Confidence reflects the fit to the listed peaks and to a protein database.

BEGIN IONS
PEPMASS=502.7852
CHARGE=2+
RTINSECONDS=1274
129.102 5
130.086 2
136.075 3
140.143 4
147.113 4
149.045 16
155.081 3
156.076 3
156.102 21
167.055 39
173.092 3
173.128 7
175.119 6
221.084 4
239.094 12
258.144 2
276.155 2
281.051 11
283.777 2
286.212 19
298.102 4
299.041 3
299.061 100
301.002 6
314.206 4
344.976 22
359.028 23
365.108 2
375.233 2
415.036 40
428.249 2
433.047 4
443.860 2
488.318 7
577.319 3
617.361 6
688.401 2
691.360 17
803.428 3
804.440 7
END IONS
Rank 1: K[Lactyl]LNSTLEK
Probability correct: 75%
Measured neutral mass: 1003.556 Da
Interpreted peaks:
y1 147.113
y2 276.155
y5 577.319
y6 691.360
y7 804.440
b2 314.206
b3 428.249
b4²⁺ 258.144
y1-H2O 129.102
y1-NH3 130.086
a1 173.128
a2 286.212

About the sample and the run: Source species: Frankliniella sp. BIOUG14947-G11. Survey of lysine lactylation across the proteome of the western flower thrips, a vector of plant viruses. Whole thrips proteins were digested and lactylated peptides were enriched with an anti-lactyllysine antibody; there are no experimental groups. Whole thrips ground in liquid nitrogen, urea lysis, TCA precipitation, trypsin digestion, anti-L-lactyllysine antibody immunoaffinity enrichment; nanoLC reversed-phase C18, 60 min gradient, Orbitrap data-dependent MS/MS (HCD). The sample: material: whole insect; extract: anti-lactyllysine immunoaffinity enrichment. The digest was prepared with trypsin. The peptide ions were fragmented by HCD; the mass spectrometer was Q Exactive HF.